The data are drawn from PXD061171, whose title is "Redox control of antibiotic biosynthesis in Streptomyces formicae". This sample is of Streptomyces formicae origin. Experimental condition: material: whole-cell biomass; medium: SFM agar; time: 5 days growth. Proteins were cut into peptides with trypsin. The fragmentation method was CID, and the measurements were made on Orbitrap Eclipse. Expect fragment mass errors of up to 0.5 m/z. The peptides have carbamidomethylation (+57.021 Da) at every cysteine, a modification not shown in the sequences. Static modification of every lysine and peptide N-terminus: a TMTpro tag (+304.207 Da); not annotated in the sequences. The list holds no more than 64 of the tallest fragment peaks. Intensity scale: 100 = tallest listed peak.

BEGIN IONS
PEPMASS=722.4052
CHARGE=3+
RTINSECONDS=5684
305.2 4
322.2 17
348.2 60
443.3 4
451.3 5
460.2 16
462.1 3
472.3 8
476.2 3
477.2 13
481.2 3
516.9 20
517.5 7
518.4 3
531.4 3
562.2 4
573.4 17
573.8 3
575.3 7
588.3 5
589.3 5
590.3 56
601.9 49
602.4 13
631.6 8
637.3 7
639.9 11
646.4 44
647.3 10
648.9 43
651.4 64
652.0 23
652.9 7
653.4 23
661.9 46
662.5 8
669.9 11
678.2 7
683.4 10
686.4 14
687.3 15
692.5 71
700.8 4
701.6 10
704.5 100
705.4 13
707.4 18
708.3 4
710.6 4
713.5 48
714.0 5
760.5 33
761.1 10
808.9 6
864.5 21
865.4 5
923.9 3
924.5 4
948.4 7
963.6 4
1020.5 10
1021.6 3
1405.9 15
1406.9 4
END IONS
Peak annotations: y6 646.4; y8 864.5; y9 963.6; y10 1020.5; b9^2 516.9; b10^2 573.4; b11^2 601.9; b12^2 651.4; b14^2 760.5; b15^2 808.9; b2-H2O 443.3; y6 M+1 647.3; y8 M+1 865.4; y10 M+1 1021.6
Sequence: VGSAVATAALGVFAPGM(+15.99)VAR, 0.90
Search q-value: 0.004
From protein: SalK (KY5_6336c, A0A291QIP6)
Protein positions: 53-72